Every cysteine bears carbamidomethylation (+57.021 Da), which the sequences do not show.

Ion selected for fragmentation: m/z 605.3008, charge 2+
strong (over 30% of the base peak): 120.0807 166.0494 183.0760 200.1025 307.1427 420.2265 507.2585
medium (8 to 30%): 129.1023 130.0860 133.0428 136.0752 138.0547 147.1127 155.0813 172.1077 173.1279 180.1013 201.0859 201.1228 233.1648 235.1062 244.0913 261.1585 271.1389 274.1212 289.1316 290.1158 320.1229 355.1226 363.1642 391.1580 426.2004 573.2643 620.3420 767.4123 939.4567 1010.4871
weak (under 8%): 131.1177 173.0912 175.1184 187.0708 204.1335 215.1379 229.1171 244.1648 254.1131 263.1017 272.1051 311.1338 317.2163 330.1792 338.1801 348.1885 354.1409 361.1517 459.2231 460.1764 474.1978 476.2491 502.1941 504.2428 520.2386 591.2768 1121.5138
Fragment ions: 120.0807: imm F, 129.1023: y1-18, 130.0860: y1-17, 133.0428: imm C(cam), 147.1127: y1, 172.1077: a2, 173.1279: internal IS-28, 183.0760: b2-17, 200.1025: b2, 201.1228: internal IS, 233.1648: internal FI-28, 235.1062: internal DF-28, 244.0913: internal AGD, 254.1131: b3-17, 261.1585: internal FI, 263.1017: internal DF, 271.1389: b3, 274.1212: internal LC, 289.1316: y2-18, 290.1158: y2-17, 307.1427: y2, 311.1338: b4-17, 320.1229: internal GDF, 330.1792: internal FIS-18, 348.1885: internal FIS, 361.1517: internal SLC, 391.1580: internal AGDF, 420.2265: y3, 507.2585: y4, 620.3420: y5, 767.4123: y6, 939.4567: y8, 1010.4871: y9
Candidate sequences:
* AQAGDFISLCK	firm
PTMs: only the fixed ones
Chemical formula: C52H84N14O17S
Precursor error: +0.9 ppm
Intensity explained: 73%
Taxon: Proteus mirabilis
Neutral mass: 1208.587 Da

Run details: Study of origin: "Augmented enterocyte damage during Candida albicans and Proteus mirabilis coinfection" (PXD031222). Species listed for the study: Candida albicans and Proteus mirabilis HI4320. Recorded for this sample: strain: HI4320; medium: KBM cell culture medium; treatment: none (unconditioned medium); time: 5 h. Proteins were proteolysed with trypsin. Measurements were performed with Q Exactive HF as the instrument.